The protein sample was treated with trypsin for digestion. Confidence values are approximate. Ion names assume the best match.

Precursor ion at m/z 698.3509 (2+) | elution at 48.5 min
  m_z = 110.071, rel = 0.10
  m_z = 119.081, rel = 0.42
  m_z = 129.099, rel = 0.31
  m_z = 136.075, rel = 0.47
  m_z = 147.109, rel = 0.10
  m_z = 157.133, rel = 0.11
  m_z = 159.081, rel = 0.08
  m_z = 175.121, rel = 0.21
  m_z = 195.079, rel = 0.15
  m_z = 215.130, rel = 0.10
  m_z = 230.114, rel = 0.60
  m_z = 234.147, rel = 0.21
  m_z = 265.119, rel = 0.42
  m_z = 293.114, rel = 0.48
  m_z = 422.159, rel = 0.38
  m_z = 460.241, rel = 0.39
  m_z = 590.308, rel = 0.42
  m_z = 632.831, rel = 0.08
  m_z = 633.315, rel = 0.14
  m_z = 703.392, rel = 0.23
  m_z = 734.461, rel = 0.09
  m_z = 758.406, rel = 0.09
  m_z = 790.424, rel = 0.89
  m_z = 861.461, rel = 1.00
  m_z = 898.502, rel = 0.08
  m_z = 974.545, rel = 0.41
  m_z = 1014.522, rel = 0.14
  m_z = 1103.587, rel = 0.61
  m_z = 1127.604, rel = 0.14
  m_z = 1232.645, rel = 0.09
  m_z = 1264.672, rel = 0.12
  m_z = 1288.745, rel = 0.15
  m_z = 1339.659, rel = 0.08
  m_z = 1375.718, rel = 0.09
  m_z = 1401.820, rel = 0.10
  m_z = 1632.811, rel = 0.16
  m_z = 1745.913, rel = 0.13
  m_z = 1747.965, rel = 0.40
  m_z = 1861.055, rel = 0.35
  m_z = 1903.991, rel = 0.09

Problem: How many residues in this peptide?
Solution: The peptide has 12 residues.

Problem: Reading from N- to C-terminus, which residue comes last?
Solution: Arginine, symbol R.

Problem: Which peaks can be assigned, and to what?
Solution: y(1) +R (175.121), y(5) (590.308), y(6) +L (703.392), y(7) +S (790.424), y(8) +A (861.461), y(9) +L (974.545), y(10) +E (1103.587), b(2) +YE (293.114), b(3) +E (422.159), a(2) (265.119), Imm-Y (136.075)

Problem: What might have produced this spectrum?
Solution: YEELASLGNMIR
Confidence: 99%